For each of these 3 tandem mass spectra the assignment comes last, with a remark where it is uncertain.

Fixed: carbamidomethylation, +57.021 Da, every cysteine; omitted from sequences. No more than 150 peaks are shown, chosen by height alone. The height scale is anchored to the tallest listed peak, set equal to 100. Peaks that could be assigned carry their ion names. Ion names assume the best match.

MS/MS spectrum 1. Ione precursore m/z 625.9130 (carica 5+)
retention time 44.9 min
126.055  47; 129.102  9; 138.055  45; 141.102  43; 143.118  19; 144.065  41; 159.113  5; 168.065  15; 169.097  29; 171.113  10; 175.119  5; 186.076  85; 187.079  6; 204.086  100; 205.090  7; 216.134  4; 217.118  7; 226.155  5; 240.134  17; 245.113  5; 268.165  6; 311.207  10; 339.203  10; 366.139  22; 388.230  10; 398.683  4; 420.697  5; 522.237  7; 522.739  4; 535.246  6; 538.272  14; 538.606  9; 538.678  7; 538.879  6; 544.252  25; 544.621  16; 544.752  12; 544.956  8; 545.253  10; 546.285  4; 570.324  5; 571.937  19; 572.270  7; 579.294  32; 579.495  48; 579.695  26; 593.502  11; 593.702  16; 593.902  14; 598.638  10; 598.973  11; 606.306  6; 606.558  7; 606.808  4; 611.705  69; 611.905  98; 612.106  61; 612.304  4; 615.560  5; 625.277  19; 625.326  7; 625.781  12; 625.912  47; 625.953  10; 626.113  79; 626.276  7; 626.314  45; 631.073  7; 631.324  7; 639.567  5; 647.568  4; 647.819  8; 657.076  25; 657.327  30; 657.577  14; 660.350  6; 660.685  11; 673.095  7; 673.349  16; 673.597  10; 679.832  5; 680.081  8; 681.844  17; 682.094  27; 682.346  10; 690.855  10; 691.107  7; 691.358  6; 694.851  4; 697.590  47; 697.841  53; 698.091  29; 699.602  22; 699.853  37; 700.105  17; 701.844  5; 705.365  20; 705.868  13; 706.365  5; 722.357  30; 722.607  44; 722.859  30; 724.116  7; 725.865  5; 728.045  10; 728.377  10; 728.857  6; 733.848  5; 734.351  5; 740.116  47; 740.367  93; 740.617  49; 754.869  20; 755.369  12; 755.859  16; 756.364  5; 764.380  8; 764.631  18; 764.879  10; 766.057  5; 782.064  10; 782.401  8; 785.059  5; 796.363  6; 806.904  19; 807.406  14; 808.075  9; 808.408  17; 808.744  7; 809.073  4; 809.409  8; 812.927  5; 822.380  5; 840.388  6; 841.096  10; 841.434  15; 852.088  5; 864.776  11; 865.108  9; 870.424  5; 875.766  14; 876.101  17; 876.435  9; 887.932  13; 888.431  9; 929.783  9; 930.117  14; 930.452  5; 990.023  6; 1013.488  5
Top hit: unassigned

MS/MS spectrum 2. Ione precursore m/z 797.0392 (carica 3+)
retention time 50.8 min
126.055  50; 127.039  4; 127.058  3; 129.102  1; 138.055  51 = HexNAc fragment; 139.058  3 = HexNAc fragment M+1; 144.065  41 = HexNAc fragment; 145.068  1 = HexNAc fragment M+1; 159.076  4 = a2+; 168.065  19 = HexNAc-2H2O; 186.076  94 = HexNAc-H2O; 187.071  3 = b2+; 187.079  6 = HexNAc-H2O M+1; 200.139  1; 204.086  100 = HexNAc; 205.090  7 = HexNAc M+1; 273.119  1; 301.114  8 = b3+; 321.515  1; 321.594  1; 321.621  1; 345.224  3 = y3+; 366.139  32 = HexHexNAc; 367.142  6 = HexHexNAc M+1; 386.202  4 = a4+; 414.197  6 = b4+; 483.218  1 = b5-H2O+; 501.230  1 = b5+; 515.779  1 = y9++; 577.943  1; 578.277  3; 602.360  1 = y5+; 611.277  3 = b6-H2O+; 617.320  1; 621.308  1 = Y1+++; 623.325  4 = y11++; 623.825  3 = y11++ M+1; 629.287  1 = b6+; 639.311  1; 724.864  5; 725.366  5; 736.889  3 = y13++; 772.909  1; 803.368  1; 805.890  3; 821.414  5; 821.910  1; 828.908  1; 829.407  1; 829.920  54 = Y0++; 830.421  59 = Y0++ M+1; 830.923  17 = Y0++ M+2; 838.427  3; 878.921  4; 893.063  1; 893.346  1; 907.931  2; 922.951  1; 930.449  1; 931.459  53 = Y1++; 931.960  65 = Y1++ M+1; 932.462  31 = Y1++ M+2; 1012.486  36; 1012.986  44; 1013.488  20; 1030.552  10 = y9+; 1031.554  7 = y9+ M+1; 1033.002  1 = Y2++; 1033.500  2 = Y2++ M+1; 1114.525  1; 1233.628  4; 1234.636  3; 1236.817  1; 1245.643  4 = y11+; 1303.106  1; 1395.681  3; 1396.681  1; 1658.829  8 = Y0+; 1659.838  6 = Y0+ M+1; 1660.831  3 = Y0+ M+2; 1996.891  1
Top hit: DAN[Glycan:HexNAc2Hex2]ISQPETTKEGLR - very likely, 90%
PTMs: an N-glycan of composition HexNAc2Hex2 on N3
Chemical formula: C96H161N23O47
Theoretical neutral mass: 2388.0915 Da
Precursor mass error: +1.8 ppm

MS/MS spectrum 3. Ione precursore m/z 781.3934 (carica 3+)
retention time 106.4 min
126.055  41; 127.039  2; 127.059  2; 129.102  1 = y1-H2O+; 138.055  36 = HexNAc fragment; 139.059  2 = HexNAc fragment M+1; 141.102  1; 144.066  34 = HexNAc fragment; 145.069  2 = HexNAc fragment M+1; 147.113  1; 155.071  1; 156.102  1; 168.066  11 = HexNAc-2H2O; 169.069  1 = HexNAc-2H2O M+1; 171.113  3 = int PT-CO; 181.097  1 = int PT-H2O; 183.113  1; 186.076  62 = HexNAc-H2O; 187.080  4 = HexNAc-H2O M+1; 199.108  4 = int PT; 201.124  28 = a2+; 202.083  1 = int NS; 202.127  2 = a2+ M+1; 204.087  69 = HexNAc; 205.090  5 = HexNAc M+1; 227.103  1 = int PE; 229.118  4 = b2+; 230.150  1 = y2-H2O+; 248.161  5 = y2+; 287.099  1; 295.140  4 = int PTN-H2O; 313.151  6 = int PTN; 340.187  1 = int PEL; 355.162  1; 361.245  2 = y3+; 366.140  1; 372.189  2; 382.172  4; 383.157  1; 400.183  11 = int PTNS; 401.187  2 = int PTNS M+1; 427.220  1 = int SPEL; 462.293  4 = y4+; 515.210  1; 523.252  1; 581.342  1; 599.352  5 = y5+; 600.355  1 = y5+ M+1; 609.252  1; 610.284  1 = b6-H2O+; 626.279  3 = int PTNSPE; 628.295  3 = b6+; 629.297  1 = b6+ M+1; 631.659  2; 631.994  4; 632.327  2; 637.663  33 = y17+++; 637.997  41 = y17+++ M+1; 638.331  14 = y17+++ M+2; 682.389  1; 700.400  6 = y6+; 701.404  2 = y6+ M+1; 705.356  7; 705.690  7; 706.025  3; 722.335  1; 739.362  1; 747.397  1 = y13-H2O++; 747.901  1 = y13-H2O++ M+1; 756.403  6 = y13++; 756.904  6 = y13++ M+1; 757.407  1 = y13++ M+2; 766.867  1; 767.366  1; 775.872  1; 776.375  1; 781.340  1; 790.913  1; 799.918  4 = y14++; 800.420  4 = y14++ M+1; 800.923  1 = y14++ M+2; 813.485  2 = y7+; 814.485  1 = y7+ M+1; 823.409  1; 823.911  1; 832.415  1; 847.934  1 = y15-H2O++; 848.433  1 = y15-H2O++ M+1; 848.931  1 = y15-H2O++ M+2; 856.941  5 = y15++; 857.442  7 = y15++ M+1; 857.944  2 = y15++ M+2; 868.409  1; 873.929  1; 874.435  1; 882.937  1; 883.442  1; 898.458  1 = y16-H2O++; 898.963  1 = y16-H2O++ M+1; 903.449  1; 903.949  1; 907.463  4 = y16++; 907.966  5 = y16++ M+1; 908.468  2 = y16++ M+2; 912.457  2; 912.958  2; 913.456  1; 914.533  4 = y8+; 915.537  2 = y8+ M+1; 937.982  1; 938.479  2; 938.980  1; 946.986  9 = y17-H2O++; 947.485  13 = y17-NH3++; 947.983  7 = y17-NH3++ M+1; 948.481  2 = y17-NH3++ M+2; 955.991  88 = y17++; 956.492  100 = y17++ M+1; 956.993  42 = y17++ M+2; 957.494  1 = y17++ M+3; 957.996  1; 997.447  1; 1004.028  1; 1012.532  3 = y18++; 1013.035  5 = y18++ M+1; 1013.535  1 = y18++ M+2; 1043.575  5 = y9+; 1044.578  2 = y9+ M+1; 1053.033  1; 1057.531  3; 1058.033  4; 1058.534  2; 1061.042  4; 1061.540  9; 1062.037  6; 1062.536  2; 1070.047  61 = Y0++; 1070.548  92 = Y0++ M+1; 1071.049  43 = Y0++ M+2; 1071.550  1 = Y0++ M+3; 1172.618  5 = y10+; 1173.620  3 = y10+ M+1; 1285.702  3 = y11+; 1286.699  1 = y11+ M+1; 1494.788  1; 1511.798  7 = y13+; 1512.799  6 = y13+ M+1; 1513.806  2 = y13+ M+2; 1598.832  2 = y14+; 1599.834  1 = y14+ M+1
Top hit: DIPTNSPELEETLTHTITK with O-linked sugar of composition HexNAc1 (+203.079 Da); the site is not settled - very likely, 90%

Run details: The analysed material came from Homo sapiens. Conditions of this sample: material: serum; depletion: top 12 abundant proteins depleted; extract: Jacalin lectin enrichment (T/Tn glycopeptides), high-pH fractionated. Peptides were produced with trypsin as the protease. The measurements used Orbitrap Fusion as the mass spectrometer and HCD for fragmentation.